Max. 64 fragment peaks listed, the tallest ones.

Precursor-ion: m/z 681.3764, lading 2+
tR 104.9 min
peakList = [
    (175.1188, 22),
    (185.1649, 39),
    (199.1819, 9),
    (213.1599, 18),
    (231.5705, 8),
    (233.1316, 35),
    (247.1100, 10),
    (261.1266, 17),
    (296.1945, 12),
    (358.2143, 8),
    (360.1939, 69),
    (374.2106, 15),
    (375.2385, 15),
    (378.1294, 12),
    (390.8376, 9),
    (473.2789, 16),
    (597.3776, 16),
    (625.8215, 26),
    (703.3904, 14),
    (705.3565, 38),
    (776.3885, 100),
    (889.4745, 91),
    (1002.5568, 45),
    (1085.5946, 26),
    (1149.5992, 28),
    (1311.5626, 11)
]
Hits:
#1 LVM(+15.99)ILANTDSIR, probability 99%
Elemental formula: C58H104N16O19S
Precursor error: -0.1 ppm
Explained intensity: 84%
Bonds covered: 7 of 11
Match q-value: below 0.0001
From protein: Lysine--tRNA ligase (lysS, O67258)
Position in protein: 568-579
Annotated peaks: y7 = 776.3885, y8 = 889.4745, b3 = 360.1939, y9 = 1002.5568, a2 = 185.1649, y6 = 705.3565, internal M(+15.99)I-CO = 233.1316, y10 = 1149.5992, y10-CH4SO = 1085.5946, y1 = 175.1188, b2 = 213.1599, internal M(+15.99)I = 261.1266, b4 = 473.2789, y3 = 375.2385, internal M(+15.99)IL = 374.2106, b3-CH4SO = 296.1945, internal VM(+15.99) = 247.1100

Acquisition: Sample from Aquifex aeolicus. Sample conditions: strain: VF5; material: cells; medium: SME mineral medium with H2/CO2 and thiosulfate; time: late exponential phase; extract: soluble fraction. The protease used was trypsin. MS2 spectra: HCD, acquired on Q Exactive.